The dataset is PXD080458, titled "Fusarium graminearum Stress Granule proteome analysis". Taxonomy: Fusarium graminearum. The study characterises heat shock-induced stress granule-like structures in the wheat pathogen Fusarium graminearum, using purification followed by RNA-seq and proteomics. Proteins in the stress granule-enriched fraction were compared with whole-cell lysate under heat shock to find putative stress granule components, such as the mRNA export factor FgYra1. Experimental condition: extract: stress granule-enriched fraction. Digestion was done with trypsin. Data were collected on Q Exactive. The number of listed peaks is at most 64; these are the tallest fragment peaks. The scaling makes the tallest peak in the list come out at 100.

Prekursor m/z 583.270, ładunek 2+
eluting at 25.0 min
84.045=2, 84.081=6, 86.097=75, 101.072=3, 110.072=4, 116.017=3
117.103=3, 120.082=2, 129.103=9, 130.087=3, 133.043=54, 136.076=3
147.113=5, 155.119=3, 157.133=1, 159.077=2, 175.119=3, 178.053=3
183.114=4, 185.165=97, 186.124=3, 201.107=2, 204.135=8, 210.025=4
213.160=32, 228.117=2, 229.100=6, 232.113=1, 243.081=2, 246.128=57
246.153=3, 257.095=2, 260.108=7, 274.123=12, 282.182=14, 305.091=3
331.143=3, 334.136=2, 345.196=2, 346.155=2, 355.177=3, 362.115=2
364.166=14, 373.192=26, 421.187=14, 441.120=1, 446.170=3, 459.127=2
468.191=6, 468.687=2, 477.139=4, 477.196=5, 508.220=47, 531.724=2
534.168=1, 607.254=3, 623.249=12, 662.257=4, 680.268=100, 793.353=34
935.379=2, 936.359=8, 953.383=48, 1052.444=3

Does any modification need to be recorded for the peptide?
Yes, list carbamidomethylation on C3 and carbamidomethylation on C9.

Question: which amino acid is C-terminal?
Lysine (K).

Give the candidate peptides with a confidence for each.
LVC[Carbamidomethyl]IGDSGC[Carbamidomethyl]GK, probability 99%

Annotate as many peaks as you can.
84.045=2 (none), 84.081=6 (Imm-K-NH3), 86.097=75 (Imm-L/I), 101.072=3 (none), 110.072=4 (none), 116.017=3 (none)
117.103=3 (none), 120.082=2 (none), 129.103=9 (y1-H2O+), 130.087=3 (y1-NH3+), 133.043=54 (Imm-C(cam)), 136.076=3 (none)
147.113=5 (y1+), 155.119=3 (none), 157.133=1 (none), 159.077=2 (none), 175.119=3 (none), 178.053=3 (none)
183.114=4 (none), 185.165=97 (a2+), 186.124=3 (y2-H2O+), 201.107=2 (none), 204.135=8 (y2+), 210.025=4 (none)
213.160=32 (b2+), 228.117=2 (none), 229.100=6 (none), 232.113=1 (int VC[Carbamidomethyl]-CO), 243.081=2 (none), 246.128=57 (int C[Carbamidomethyl]I-CO)
246.153=3 (none), 257.095=2 (none), 260.108=7 (int VC[Carbamidomethyl]), 274.123=12 (int C[Carbamidomethyl]I), 282.182=14 (none), 305.091=3 (int SGC[Carbamidomethyl])
331.143=3 (int C[Carbamidomethyl]IG), 334.136=2 (none), 345.196=2 (a3+), 346.155=2 (y3-H2O+), 355.177=3 (b3-H2O+), 362.115=2 (int SGC[Carbamidomethyl]G)
364.166=14 (y3+), 373.192=26 (b3+), 421.187=14 (y4+), 441.120=1 (none), 446.170=3 (int C[Carbamidomethyl]IGD), 459.127=2 (none)
468.191=6 (y9-H2O++), 468.687=2 (y9-NH3++), 477.139=4 (none), 477.196=5 (y9++), 508.220=47 (y5+), 531.724=2 (none)
534.168=1 (none), 607.254=3 (none), 623.249=12 (y6+), 662.257=4 (y7-H2O+), 680.268=100 (y7+), 793.353=34 (y8+)
935.379=2 (y9-H2O+), 936.359=8 (y9-NH3+), 953.383=48 (y9+), 1052.444=3 (y10+)

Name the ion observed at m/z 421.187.
The peak at m/z 421.187 is the ion y4+, which here means the last 4 residues (GCGK), charge 1+.

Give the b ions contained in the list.
b2 and b3.

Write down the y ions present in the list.
y1, y2, y3, y4, y5, y6, y7, y8, y9 and y10.